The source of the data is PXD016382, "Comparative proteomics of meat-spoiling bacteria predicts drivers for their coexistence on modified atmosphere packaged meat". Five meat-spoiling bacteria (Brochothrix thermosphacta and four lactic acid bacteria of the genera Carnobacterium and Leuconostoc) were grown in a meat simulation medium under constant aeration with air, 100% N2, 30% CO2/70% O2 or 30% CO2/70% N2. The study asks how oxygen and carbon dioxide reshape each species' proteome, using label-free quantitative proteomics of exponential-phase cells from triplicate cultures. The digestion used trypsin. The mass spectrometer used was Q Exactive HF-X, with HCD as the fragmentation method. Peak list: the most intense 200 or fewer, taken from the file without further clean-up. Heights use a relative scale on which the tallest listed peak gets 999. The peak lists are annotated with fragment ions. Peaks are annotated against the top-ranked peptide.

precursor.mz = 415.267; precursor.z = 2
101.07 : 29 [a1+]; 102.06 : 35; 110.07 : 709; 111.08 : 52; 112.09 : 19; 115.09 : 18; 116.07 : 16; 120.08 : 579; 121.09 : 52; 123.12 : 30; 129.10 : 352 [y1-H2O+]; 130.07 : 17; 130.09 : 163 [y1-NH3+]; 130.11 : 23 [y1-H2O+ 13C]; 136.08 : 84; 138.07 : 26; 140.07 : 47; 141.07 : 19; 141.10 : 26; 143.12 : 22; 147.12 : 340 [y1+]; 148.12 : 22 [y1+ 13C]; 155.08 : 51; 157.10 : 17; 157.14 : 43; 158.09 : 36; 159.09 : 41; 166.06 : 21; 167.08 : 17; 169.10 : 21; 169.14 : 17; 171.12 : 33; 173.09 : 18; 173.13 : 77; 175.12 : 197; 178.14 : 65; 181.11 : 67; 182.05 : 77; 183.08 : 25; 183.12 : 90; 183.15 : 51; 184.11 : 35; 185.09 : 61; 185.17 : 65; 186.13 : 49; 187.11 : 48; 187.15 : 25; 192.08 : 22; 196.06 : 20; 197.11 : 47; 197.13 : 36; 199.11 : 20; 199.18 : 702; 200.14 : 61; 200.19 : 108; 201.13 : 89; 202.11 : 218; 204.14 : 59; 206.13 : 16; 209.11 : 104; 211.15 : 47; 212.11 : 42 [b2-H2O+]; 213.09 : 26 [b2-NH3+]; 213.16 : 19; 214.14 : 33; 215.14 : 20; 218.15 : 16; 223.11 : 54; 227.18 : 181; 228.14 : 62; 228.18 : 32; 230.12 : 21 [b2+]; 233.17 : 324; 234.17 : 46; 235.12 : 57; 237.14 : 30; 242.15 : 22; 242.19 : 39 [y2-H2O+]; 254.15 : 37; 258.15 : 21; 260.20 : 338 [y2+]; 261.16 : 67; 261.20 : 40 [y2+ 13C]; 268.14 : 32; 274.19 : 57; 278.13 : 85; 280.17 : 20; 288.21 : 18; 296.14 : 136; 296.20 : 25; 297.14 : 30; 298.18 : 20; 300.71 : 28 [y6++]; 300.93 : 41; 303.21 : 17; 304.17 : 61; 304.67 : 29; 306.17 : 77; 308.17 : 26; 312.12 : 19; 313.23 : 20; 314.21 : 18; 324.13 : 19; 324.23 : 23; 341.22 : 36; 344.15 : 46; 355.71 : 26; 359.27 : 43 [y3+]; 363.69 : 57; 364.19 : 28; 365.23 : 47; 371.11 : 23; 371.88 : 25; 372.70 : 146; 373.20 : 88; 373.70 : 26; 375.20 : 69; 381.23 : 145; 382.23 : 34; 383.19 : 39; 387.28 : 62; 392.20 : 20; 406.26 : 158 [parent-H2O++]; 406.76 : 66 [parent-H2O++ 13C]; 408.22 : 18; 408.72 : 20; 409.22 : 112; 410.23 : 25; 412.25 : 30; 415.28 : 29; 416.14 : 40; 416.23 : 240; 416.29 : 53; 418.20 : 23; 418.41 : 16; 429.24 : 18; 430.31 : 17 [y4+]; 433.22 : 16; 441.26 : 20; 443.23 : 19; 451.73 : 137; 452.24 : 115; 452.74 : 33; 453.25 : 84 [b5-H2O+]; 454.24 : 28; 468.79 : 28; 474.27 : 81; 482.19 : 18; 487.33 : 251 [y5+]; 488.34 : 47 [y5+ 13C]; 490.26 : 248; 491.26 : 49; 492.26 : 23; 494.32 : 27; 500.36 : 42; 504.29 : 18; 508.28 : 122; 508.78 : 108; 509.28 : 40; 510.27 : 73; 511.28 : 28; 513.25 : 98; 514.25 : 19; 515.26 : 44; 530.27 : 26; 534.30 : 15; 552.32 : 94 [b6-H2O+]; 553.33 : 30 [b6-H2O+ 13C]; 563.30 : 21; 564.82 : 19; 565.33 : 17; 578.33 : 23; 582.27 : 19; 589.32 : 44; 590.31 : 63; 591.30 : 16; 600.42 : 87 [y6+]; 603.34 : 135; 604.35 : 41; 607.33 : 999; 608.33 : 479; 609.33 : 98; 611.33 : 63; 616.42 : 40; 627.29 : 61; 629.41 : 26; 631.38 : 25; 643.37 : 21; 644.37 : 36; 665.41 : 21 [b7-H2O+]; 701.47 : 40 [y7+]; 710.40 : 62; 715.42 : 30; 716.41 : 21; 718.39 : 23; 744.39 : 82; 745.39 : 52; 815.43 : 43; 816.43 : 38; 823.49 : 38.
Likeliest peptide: QTIGAVLK [high, 98%]
Monoisotopic mass: 828.5069 Da; Bonds covered: 7 of 7; Taxon: Brochothrix thermosphacta; Measured neutral mass: 828.519 Da; Order not shown by the fragments: none
Apparently also in the isolation window: GRPSDNPLIVHVAER (4+, m/z 415.73): 175.12 [y1+], 304.17 [y2+], 474.27 [y4+], 513.25 [b5+], 611.33 [y5+], 627.29 [b6+], 710.40 [y6+], 823.49 [y7+]